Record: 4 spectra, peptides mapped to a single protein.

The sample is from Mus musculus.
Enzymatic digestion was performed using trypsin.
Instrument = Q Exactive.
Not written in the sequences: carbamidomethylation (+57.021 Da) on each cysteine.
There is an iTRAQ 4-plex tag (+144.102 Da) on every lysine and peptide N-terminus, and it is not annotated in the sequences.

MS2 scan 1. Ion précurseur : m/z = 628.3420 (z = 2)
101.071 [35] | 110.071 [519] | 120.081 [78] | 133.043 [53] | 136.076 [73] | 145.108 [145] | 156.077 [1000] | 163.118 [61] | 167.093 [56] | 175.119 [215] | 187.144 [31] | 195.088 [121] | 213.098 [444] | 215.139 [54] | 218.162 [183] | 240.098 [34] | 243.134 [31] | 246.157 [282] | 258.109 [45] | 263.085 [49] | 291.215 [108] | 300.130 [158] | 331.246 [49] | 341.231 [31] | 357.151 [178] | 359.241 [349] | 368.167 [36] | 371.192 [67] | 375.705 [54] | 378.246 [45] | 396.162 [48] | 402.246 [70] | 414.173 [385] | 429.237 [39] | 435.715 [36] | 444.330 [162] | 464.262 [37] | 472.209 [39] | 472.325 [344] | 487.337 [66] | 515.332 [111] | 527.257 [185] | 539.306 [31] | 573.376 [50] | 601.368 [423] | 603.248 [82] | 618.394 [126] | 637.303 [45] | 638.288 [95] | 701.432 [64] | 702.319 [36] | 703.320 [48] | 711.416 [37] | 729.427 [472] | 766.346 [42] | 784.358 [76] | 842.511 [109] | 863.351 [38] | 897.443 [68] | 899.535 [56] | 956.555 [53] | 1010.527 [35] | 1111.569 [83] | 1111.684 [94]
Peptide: TLLEQLGGSGH
Assignment confidence: confident, 99%
Peak assignments: 156.077 -> y1 | 110.071 -> immonium H | 729.427 -> b5 | 213.098 -> y2 | 601.368 -> b4 | 414.173 -> y5 | 359.241 -> b2 | 472.325 -> b3 | 246.157 -> b1 | 527.257 -> y6 | 218.162 -> a1 | 357.151 -> y4 | 444.330 -> a3 | 300.130 -> y3 | 145.108 -> cleaved tag | 195.088 -> y2-H2O | 842.511 -> b6 | 638.288 -> y7-NH3 | 784.358 -> y8 | 897.443 -> y9 | 371.192 -> internal LEQ | 701.432 -> a5 | 899.535 -> b7 | 215.139 -> internal LE-CO | 956.555 -> b8 | 573.376 -> a4 | 331.246 -> a2 | 396.162 -> y5-H2O | 258.109 -> internal EQ | 637.303 -> y7-H2O | 766.346 -> y8-H2O | 711.416 -> b5-H2O | 101.071 -> immonium Q | 1010.527 -> y10 | 240.098 -> internal EQ-H2O | 243.134 -> internal LE | 341.231 -> b2-H2O

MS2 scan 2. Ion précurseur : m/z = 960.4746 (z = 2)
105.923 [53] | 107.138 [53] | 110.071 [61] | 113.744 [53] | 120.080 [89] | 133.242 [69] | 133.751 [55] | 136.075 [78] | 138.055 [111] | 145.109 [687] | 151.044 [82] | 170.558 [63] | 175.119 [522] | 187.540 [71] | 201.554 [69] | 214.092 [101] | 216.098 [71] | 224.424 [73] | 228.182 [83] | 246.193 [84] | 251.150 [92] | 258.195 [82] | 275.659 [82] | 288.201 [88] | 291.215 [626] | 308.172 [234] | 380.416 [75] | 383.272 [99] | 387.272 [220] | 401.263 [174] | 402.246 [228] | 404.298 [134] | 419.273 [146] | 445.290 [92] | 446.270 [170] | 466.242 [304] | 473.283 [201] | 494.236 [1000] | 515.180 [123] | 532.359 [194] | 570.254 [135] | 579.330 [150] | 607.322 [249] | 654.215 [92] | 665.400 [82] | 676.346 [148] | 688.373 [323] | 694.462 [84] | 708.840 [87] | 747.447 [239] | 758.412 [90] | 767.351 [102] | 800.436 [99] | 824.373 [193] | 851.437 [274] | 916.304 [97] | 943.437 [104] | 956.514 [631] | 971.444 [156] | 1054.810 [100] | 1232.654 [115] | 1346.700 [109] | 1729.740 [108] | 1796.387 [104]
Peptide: YGEICGFSDTNLQK
Assignment confidence: confident, 99%
Peak assignments: 494.236 -> b3 | 145.109 -> cleaved tag | 291.215 -> y1 | 466.242 -> a3 | 607.322 -> b4 | 747.447 -> y5 | 308.172 -> b1 | 402.246 -> y2-NH3 | 532.359 -> y3 | 824.373 -> b6 | 401.263 -> y2-H2O | 971.444 -> b7 | 579.330 -> a4 | 419.273 -> y2 | 767.351 -> b5 | 120.080 -> immonium F | 136.075 -> immonium Y

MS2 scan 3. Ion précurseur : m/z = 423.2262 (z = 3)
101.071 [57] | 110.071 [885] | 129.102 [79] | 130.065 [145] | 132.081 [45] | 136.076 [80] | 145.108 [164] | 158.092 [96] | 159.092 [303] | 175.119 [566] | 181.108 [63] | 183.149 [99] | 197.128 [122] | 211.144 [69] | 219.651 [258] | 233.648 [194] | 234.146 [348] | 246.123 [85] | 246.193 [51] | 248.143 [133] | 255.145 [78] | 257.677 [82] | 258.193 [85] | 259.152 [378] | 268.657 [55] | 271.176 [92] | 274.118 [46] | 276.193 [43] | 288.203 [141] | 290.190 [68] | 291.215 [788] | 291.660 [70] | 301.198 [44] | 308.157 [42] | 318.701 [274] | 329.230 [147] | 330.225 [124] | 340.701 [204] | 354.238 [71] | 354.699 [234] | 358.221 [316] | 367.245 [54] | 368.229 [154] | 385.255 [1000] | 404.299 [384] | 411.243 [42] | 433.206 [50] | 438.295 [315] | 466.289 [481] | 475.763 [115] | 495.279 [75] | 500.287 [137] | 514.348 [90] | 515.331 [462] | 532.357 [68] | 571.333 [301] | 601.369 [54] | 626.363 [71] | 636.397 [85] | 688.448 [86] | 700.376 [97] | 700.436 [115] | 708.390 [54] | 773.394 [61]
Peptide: NVHSWDPLR
Assignment confidence: confident, 99%
Peak assignments: 385.255 -> y3 | 110.071 -> immonium H | 175.119 -> y1 | 259.152 -> b1 | 358.221 -> b2 | 159.092 -> immonium W | 145.108 -> cleaved tag | 368.229 -> y3-NH3 | 288.203 -> y2 | 500.287 -> y4 | 248.143 -> b3(2+) | 330.225 -> a2 | 158.092 -> y1-NH3 | 271.176 -> y2-NH3 | 495.279 -> b3 | 291.660 -> b4(2+) | 773.394 -> y6 | 367.245 -> y3-H2O | 433.206 -> b6-H2O(2+)

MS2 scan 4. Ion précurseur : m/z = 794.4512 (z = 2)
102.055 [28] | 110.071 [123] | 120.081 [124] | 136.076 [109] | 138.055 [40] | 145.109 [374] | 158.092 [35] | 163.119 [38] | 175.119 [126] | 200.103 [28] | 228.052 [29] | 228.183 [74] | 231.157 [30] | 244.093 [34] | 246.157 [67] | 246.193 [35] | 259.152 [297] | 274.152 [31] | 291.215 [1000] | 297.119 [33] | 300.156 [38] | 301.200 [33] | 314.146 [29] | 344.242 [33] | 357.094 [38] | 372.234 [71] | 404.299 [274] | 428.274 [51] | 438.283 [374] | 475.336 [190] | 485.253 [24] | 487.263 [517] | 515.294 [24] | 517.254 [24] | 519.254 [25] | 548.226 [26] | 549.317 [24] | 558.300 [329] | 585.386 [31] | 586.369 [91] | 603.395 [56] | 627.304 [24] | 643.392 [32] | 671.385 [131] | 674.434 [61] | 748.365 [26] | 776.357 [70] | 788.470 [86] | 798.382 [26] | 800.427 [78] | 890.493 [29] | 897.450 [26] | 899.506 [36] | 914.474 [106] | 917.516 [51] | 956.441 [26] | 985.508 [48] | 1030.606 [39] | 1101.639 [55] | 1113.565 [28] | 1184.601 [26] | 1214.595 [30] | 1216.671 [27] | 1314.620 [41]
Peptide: NLDALENAQAIK
Assignment confidence: confident, 99%
Peak assignments: 291.215 -> y1 | 487.263 -> b3 | 145.109 -> cleaved tag | 558.300 -> b4 | 259.152 -> b1 | 404.299 -> y2 | 475.336 -> y3 | 671.385 -> b5 | 914.474 -> b7 | 586.369 -> y4-NH3 | 788.470 -> y6 | 800.427 -> b6 | 372.234 -> b2 | 674.434 -> y5 | 603.395 -> y4 | 1101.639 -> y9 | 917.516 -> y7 | 985.508 -> b8 | 1030.606 -> y8 | 300.156 -> internal LDA | 899.506 -> y7-H2O | 244.093 -> internal EN | 344.242 -> a2 | 643.392 -> a5 | 585.386 -> y4-H2O | 231.157 -> a1 | 314.146 -> internal NAQ | 102.055 -> immonium E | 1113.565 -> b9 | 200.103 -> internal AQ | 1216.671 -> y10 | 1184.601 -> b10 | 897.450 -> b7-NH3

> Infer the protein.
NLR family member X1 (Nlrx1, Q3TL44).

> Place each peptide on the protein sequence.
YGEICGFSDTNLQK (306-319), NLDALENAQAIK (648-659), NVHSWDPLR (920-928), TLLEQLGGSGH (965-975).

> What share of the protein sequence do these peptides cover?
Together they cover 46 out of 975 residues (5%).